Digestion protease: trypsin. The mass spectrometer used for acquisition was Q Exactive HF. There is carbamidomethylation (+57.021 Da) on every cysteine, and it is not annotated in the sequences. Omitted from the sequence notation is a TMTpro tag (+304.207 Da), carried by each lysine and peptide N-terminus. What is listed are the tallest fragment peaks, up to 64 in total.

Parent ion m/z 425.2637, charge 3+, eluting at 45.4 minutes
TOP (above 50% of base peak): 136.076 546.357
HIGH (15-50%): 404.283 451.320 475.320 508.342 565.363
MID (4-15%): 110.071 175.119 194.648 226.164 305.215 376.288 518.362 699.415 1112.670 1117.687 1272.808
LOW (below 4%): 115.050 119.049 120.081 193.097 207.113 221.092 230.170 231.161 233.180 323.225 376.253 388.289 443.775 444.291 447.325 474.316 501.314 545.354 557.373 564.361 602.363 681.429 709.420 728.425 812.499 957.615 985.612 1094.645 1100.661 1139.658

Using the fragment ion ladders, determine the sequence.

The 3+ precursor ion, m/z 425.2637, has neutral mass 1272.769 Da.

y series read C-terminus first; origin at water plus a proton (19.018):
y1 451.320: +432.302 = K(+304.21)
y2 508.342: +57.022 = G
y3 565.363: +57.021 = G
y4 728.425: +163.062 = Y
MH+ exceeds the last y ion by 545.35, corresponding to a gap, perhaps L/I + Q, after taking off the terminal +304.21

b series, N-terminal end first, starting from the mass of a proton (1.007):
b1 404.283: +403.276 = V with the terminal +304.21
b2 475.320: +71.037 = A
b3 546.357: +71.037 = A
b4 709.420: +163.063 = Y
Between the last b ion and the whole peptide (MH+ - H2O): 546.35 = a gap, perhaps K(+304.21) + N

Peptide: VAAYGGK | calculated mass: 1272.769 Da.

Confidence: 0.99
Labelled peaks: 115.050 is internal GG; 136.076 is immonium Y; 193.097 is internal YG-CO; 221.092 is internal YG; 226.164 is y1^2+; 305.215 is cleaved tag; 376.288 is a1; 404.283 is b1; 447.325 is a2; 451.320 is y1; 475.320 is b2; 508.342 is y2; 518.362 is a3; 546.357 is b3; 565.363 is y3; 681.429 is a4; 709.420 is b4; 728.425 is y4